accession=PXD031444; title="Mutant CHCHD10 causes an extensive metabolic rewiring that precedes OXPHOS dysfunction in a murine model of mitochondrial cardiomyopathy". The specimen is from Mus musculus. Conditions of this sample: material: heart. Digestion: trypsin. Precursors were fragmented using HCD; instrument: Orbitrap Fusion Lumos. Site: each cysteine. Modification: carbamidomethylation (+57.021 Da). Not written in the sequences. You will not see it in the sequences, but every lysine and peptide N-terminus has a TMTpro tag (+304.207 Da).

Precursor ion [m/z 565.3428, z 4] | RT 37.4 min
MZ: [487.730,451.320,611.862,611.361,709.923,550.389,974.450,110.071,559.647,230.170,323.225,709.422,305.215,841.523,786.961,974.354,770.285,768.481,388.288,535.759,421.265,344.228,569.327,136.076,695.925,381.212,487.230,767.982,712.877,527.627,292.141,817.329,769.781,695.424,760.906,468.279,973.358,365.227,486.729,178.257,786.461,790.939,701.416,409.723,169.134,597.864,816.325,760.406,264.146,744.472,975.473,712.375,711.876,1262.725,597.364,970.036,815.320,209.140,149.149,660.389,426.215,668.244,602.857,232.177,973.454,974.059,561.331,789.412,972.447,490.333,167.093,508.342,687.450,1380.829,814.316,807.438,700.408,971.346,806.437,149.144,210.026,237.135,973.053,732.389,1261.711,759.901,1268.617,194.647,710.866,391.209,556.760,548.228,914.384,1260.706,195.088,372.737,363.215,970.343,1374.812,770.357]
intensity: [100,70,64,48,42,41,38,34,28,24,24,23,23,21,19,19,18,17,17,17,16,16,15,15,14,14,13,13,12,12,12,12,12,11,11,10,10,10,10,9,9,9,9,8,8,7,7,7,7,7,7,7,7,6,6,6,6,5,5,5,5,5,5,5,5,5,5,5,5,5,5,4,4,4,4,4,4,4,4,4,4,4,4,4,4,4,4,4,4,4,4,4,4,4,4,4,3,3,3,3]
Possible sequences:
#1 YTYGKPVPGHVK	secure
PTMs: only the fixed ones | Molecular formula: C88[13C]21H171N19[15N]6O25 | Precursor mass error: +0.7 ppm | Organism: Mus musculus | Neutral mass: 2257.342 Da | Order taken from the database: P6-V7
Fragment annotation: 451.320 is y1, 550.389 is y2, 687.450 is y3, 344.228 is y3^2+, 744.472 is y4, 372.737 is y4^2+, 841.523 is y5, 421.265 is y5^2+, 468.279 is b1, 569.327 is b2, 732.389 is b3, 789.412 is b4, 611.361 is b5^2+, 709.422 is b7^2+, 786.461 is b9^2+, 292.141 is int. PGH, 391.209 is int. VPGH, 110.071 is imm H, 136.076 is imm Y, 305.215 is intact tag, 611.862 is b5^2+ M+1